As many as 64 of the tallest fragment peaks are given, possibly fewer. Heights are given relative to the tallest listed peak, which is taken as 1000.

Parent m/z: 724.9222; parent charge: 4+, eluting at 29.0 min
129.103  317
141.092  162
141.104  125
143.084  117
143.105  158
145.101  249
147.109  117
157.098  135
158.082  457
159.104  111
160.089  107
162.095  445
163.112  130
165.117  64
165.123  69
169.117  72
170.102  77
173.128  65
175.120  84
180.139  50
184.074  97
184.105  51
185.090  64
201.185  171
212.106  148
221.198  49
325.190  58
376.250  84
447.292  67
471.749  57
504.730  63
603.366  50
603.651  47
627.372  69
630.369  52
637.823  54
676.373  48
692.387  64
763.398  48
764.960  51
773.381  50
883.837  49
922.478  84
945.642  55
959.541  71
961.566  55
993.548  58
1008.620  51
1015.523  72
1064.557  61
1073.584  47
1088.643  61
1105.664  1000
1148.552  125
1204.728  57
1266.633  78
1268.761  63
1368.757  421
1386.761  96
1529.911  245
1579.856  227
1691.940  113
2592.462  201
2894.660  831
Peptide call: (+304.21)-AASGTK(+304.21)EDPNLVPSISNK(+304.21)R (very strong, 99%)
Modified residues: an iTRAQ 8-plex tag on the N-terminus, an iTRAQ 8-plex tag on K6 and an iTRAQ 8-plex tag on K18
Precursor mass error: +1.8 ppm
Share of listed intensity explained: 27%
Backbone bonds with an ion: 10 of 18
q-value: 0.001
Neutral mass: 2895.660 Da
Order taken from the database: S3-T5, K6-E7, P9-N10, S14-K18
Fragment assignments:
129.103  317 = ?
141.092  162 = ?
141.104  125 = ?
143.084  117 = ?
143.105  158 = ?
145.101  249 = ?
147.109  117 = ?
157.098  135 = ?
158.082  457 = ?
159.104  111 = ?
160.089  107 = ?
162.095  445 = ?
163.112  130 = ?
165.117  64 = ?
165.123  69 = ?
169.117  72 = ?
170.102  77 = ?
173.128  65 = ?
175.120  84 = y1
180.139  50 = ?
184.074  97 = ?
184.105  51 = ?
185.090  64 = ?
201.185  171 = ?
212.106  148 = ?
221.198  49 = ?
325.190  58 = int. PNL
376.250  84 = b1
447.292  67 = b2
471.749  57 = ?
504.730  63 = ?
603.366  50 = ?
603.651  47 = ?
627.372  69 = b7 2+
630.369  52 = ?
637.823  54 = ?
676.373  48 = b8-NH3 2+
692.387  64 = b5
763.398  48 = ?
764.960  51 = y11 2+
773.381  50 = ?
883.837  49 = ?
922.478  84 = ?
945.642  55 = ?
959.541  71 = ?
961.566  55 = ?
993.548  58 = ?
1008.620  51 = y6
1015.523  72 = ?
1064.557  61 = ?
1073.584  47 = ?
1088.643  61 = y7-NH3
1105.664  1000 = y7
1148.552  125 = ?
1204.728  57 = y8
1266.633  78 = ?
1268.761  63 = ?
1368.757  421 = b8
1386.761  96 = ?
1529.911  245 = ?
1579.856  227 = b10
1691.940  113 = ?
2592.462  201 = ?
2894.660  831 = ?

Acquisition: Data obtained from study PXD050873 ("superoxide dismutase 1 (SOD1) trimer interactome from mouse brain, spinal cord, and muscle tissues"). Organism: Mus musculus. Experimental condition: genotype: wild type; material: skeletal muscle; extract: bead-bound proteins from SOD1 pull-down. Digestion of the proteins employed trypsin. Instrument for these spectra: 5800 TOF/TOF.